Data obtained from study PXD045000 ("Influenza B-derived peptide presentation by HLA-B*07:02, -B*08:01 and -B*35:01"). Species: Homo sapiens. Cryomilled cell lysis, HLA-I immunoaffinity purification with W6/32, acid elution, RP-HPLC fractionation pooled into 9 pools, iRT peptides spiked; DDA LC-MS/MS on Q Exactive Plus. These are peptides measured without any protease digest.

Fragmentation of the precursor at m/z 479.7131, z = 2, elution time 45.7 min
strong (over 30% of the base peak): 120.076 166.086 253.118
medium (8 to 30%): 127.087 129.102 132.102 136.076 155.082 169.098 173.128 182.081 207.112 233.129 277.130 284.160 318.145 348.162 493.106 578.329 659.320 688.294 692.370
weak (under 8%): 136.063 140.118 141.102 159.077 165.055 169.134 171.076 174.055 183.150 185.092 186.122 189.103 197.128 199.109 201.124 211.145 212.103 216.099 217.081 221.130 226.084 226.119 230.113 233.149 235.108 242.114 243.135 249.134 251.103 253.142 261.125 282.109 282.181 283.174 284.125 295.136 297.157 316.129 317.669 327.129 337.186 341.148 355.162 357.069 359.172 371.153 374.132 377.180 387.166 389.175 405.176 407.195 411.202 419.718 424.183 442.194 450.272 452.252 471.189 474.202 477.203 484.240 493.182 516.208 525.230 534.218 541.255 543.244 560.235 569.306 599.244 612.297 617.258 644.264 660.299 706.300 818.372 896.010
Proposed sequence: GPYSETASF
Probability: 0.99
Chemical formula: C43H59N9O16
Calculated mass: 957.4080 Da
Error: +3.8 ppm
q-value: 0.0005
Source protein: E3 ubiquitin-protein ligase RNF19B (RNF19B, Q6ZMZ0)
Protein positions: 508-516
Neutral mass: 957.412 Da
Stretches of unproven order: G1-P2, T6-A7
Assigned peaks:
m/z 127.087: a2
m/z 136.076: Imm-Y
m/z 155.082: b2
m/z 166.086: y1
m/z 235.108: y2-18
m/z 253.118: y2
m/z 318.145: b3
m/z 377.180: a4
m/z 387.166: b4-18
m/z 405.176: b4
m/z 407.195: y4-18
m/z 516.208: b5-18
m/z 534.218: b5
m/z 617.258: b6-18
m/z 688.294: b7-18
m/z 706.300: b7
Probably mixed in: IPAPAQNTF [z=2] - b2 211.145, b3 282.181, b5 450.272, b6 578.329, b7 692.370